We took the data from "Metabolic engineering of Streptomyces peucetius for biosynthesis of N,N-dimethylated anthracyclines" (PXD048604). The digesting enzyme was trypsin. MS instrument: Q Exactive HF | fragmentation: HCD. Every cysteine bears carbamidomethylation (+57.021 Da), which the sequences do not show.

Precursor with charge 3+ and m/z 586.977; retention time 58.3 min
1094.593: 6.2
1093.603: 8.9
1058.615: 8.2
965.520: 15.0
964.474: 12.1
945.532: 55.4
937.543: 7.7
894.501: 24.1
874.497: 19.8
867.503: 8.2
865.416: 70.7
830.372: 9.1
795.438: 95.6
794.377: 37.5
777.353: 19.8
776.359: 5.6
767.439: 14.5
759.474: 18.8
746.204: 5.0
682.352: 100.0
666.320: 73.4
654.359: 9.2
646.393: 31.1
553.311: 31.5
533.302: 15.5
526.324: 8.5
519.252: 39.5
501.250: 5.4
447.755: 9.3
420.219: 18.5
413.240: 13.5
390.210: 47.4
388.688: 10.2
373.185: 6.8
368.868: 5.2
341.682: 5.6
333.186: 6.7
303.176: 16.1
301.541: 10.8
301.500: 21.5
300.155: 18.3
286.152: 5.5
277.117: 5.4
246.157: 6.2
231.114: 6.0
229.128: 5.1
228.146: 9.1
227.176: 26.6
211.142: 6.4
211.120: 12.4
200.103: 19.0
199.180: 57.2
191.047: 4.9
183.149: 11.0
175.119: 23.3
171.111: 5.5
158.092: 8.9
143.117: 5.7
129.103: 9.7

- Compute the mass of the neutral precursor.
  1757.909 Da, obtained as 3 × (m/z − 1.00728).

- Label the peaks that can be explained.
  b6 = 682.352, b7 = 795.438, y6 = 666.320, y8 = 865.416, y4 = 390.210, y5 = 519.252, y7 = 794.377, b5 = 553.311, b8 = 894.501, y1 = 175.119, y7-NH3 = 777.353, internal AQ = 200.103, y3 = 303.176, a7 = 767.439, b2-NH3 = 211.120, y9 = 964.474, internal PI-CO = 183.149, y7-H2O++ = 388.688, b8++ = 447.755, a6 = 654.359, b2 = 228.146, b10 = 1093.603, y1-NH3 = 158.092, y4-NH3 = 373.185, internal PI = 211.142, y2 = 246.157, internal VA-CO = 143.117, b6++ = 341.682, y7-H2O = 776.359, internal VA = 171.111, y3-NH3 = 286.152, internal FE = 277.117, y5-H2O = 501.250, y2-NH3 = 229.128

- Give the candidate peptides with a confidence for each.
  ARPIDELVAQFESGAR
Conf.: very strong, 99%
Looks chimeric with: LLADILISASR (2+), giving b2 = 227.176, y3 = 333.186, b4 = 413.240, y4 = 420.219, b5 = 526.324, y5 = 533.302, y6 = 646.393, y7 = 759.474, y8 = 874.497, y9 = 945.532, y10 = 1058.615